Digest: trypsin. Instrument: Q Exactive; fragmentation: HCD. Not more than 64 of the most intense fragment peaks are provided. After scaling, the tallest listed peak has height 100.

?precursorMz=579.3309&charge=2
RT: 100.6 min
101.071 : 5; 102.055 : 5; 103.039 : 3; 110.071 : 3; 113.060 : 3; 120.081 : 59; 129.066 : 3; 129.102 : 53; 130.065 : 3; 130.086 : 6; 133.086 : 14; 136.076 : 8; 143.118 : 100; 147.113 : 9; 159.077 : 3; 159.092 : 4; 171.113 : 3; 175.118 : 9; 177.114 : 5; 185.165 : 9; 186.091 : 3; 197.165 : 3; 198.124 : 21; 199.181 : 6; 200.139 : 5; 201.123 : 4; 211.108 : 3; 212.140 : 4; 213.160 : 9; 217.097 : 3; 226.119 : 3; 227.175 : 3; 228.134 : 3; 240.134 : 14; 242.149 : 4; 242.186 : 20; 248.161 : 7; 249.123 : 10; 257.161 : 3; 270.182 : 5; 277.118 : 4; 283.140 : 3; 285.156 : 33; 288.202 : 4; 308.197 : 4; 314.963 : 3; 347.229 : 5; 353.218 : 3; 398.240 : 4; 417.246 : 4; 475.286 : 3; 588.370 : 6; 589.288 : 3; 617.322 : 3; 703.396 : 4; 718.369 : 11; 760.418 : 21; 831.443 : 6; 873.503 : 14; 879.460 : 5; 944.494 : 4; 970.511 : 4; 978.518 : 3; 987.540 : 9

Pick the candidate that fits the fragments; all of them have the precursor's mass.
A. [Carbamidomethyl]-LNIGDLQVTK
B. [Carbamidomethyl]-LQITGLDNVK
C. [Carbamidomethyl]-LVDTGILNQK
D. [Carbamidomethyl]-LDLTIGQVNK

A

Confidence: probable, 90%
Assignments:
Imm-Q: 101.071
y1-H2O: 129.102
y1-NH3: 130.086
a1: 143.118
y1: 147.113
b1: 171.113
y2: 248.161
a2: 257.161
b2: 285.156
y3: 347.229
b3: 398.240
y4: 475.286
y5: 588.370
y6: 703.396
y7: 760.418
y8: 873.503
y9-NH3: 970.511
y9: 987.540